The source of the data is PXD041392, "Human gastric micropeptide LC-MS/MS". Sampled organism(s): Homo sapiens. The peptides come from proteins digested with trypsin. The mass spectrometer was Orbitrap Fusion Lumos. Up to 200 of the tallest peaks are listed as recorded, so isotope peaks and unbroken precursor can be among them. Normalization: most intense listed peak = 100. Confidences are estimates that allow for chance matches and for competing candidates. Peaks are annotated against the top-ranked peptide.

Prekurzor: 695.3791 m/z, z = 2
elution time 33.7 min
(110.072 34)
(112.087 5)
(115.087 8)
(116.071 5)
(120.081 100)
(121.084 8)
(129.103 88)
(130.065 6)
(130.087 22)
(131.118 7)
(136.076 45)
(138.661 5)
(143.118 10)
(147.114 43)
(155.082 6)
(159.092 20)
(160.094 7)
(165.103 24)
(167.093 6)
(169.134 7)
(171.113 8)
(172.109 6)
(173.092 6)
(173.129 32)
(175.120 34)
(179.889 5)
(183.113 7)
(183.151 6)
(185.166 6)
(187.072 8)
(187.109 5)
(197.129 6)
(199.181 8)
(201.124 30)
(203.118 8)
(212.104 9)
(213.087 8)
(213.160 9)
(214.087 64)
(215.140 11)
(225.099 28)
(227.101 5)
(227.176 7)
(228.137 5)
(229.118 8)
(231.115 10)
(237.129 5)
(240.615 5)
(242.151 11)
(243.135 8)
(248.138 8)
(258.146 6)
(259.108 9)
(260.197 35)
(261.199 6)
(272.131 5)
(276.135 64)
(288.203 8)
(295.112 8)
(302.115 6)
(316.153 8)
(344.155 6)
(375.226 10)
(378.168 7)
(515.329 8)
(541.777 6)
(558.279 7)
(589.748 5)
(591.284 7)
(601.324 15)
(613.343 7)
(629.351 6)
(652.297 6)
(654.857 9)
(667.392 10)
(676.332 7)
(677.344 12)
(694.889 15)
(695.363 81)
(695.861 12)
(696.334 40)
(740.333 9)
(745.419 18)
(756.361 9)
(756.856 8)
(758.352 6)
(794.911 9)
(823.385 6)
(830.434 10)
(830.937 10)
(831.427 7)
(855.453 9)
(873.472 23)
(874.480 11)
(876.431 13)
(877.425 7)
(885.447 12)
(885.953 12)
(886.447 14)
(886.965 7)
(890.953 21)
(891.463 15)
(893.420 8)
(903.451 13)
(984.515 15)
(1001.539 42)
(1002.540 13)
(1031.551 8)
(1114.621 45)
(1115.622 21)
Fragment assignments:
175.120	y1 +R
288.203	y2 +I
515.329	y4 +NI
745.419	y6 +TE
873.472	y7 +Q
1001.539	y8 +Q
1114.621	y9 +I
276.135	b2 +FQ
984.515	y8-NH3
259.108	b2-NH3
248.138	a2
112.087	immonium R-NH3
120.081	immonium F
121.084	immonium F 13C
874.480	y7 13C
1002.540	y8 13C
1115.622	y9 13C
Ranking:
#1 FQIQQTENIIR (prob. 0.99)
PTMs: none; Theoretical neutral mass: 1388.7412 Da; Precursor error: +1.8 ppm; Cleavages seen: 7 of 10; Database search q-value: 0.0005; Source protein: Nesprin-1 (SYNE1, Q8NF91); Position in protein: 8347-8357; Measured neutral mass: 1388.744 Da